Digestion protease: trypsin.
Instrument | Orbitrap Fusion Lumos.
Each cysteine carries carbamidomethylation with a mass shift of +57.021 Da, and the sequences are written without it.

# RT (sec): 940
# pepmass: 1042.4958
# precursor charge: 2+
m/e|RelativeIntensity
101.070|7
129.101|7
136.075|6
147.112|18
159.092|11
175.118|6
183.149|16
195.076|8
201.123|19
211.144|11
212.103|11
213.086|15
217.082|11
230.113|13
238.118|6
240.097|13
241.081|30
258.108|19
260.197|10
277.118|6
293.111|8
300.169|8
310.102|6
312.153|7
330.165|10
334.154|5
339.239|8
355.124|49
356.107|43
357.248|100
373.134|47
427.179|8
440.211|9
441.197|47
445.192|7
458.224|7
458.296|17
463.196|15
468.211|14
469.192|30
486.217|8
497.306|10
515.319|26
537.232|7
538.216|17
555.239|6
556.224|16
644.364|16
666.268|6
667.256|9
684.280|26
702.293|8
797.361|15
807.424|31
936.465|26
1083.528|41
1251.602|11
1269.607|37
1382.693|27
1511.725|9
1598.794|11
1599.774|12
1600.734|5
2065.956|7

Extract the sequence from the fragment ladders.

The precursor ion at m/z 1042.4958 carries charge 2+, so its neutral mass is 2082.977 Da.

The y ladder begins at 19.018 (water plus a proton) and is read from the C-terminus:
y1 147.112: +128.094 = K
y2 260.197: +113.085 = L/I
y3 357.248: +97.051 = P
y4 458.296: +101.048 = T
y5 515.319: +57.023 = G
y6 644.364: +129.045 = E
y7 807.424: +163.060 = Y
y8 936.465: +129.041 = E
y9 1083.528: +147.063 = F
y10 1269.607: +186.079 = W
y11 1382.693: +113.086 = L/I
y12 1511.725: +129.032 = E
From: last y ion; to: whole peptide (MH+); difference: 572.26 = an unread stretch

Start at 1.007 (a proton) and follow the b series from the N-terminus:
b2 258.108: +257.101 = maybe A + W, or C(+57.02) + P, or E + Q; order not shown
b3 373.134: +115.026 = D
b4 486.217: +113.083 = L/I
b6 702.293: +216.076 = maybe D + T, or E + S; order not shown

From b 486.217, y 1511.725 and the neutral mass: 87.05 = S

Sequence with mass gaps: [257.101]DLSELWFEYEGTPLK. Each L may be isoleucine.

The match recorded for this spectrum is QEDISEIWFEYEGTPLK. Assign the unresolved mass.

257.101: QE, 257.101 by calculation
Total: 2082.979 Da calculated, 2082.977 Da from the precursor.

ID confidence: 99%
Explained peaks: {"357.248": "y3", "355.124": "b3-H2O", "373.134": "b3", "356.107": "b3-NH3", "1083.528": "y9", "1269.607": "y10", "807.424": "y7", "469.192": "b4-NH3", "241.081": "b2-NH3", "1382.693": "y11", "684.280": "b6-H2O", "936.465": "y8", "515.319": "y5", "201.123": "int. IS", "258.108": "b2", "147.112": "y1", "458.296": "y4", "183.149": "int. PL-CO", "644.364": "y6", "556.224": "b5-NH3", "463.196": "int. WFE", "797.361": "b7-H2O", "468.211": "b4-H2O", "230.113": "a2", "240.097": "b2-H2O", "211.144": "int. PL", "217.082": "int. SE", "159.092": "W immonium", "1251.602": "y10-H2O", "260.197": "y2", "497.306": "y5-H2O", "330.165": "int. ISE", "1511.725": "y12", "293.111": "int. EY", "339.239": "y3-H2O", "486.217": "b4", "300.169": "int. IW", "702.293": "b6", "101.070": "a1", "445.192": "int. EDIS", "129.101": "y1-H2O", "312.153": "int. ISE-H2O", "458.224": "a4", "555.239": "b5-H2O", "277.118": "int. FE", "136.075": "Y immonium", "334.154": "int. WF"}